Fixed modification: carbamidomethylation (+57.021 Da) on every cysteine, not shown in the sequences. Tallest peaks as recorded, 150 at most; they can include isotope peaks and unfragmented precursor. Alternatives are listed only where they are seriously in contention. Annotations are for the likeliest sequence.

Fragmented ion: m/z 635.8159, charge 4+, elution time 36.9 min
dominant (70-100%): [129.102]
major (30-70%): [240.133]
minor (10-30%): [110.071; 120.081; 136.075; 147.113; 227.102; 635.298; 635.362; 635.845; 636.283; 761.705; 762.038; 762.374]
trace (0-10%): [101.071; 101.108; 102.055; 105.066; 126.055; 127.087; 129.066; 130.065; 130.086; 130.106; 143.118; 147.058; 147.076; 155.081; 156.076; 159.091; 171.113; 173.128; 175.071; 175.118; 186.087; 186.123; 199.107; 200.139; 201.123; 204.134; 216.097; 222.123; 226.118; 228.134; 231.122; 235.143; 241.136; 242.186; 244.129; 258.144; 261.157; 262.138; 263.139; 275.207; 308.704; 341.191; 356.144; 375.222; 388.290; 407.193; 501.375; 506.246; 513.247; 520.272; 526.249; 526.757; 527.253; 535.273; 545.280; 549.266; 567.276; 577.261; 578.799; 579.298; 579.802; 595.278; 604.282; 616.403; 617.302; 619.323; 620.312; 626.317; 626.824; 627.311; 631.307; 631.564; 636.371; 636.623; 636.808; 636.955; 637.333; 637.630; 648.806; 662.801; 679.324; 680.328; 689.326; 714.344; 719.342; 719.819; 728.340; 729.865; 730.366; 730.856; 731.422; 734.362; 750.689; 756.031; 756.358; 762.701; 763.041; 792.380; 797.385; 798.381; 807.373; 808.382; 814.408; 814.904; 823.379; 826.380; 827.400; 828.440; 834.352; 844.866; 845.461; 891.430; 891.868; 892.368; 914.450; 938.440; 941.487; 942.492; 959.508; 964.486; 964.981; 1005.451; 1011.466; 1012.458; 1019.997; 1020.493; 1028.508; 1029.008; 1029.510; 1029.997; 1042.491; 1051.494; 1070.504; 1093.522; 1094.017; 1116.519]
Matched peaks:
y_1-H2O	129.102
b_2-H2O	240.133
y_19^3+ isotope	762.038
y_19^3+	761.705
y_1	147.113
Imm-H	110.071
Imm-F	120.081
y_19^3+ 2nd isotope	762.374
y_1-NH3	130.086
y_12^2+	729.865
Imm-W	159.091
y_5	616.403
y_12^2+ isotope	730.366
y_2	275.207
y_1-H2O isotope	130.106
y_3	388.290
a_1	102.055
y_13^2+	798.381
y_7	845.461
y_19^3+ 3rd isotope	762.701
y_6	731.422
int(PEE)	356.144
y_18^2+	1093.522
y_4	501.375
precursor-H2O^4+	631.307
b_2	258.144
precursor-NH3^4+	631.564
y_18^2+ isotope	1094.017
b_2-H2O isotope	241.136
y_17-NH3^2+	1020.493
y_8	959.508
y_16^2+	964.486
Imm-K	101.108
y_7-NH3	828.440
b_12-H2O^2+	689.326
y_16^2+ isotope	964.981
b_5-H2O	595.278
y_17-H2O^2+	1019.997
y_5^2+	308.704
Peptide: EKPEEFGKHPESWNNDDILKK
Confidence: 99%
Modifications: none
Chemical formula: C113H170N30O37
Bonds covered: 13 of 20
Neutral mass: 2539.234 Da

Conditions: Origin (species): Homo sapiens. Conditions of this sample: material: ejaculated spermatozoa. The spectra were recorded with HCD fragmentation.